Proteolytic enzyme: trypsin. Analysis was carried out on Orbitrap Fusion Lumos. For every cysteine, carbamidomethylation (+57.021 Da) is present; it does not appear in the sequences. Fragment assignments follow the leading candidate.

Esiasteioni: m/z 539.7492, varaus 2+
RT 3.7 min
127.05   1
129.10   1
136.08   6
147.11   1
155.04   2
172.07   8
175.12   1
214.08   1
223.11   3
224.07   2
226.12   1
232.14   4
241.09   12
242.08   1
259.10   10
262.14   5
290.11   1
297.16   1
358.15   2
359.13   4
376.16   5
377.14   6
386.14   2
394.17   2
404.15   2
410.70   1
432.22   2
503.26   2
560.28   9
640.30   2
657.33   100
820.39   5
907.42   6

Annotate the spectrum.
y7 657.33 | b3-H2O 241.09 | b3 259.10 | y6 560.28 | b2 172.07 | y9 907.42 | Imm-Y 136.08 | y8 820.39 | y2 232.14 | y4 432.22 | y7-NH3 640.30 | b2-NH3 155.04 | b4-H2O 404.15 | y5 503.26 | y1 175.12 | internal-PGA 226.12 | internal-PGAA 297.16 | b3-NH3 242.08 | y8 2+ 410.70

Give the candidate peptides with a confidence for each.
GNSYPGAAEGR, almost certain

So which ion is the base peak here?
The peak at m/z 657.33 is assigned to y7, which represents the last 7 residues (PGAAEGR), charge 1+.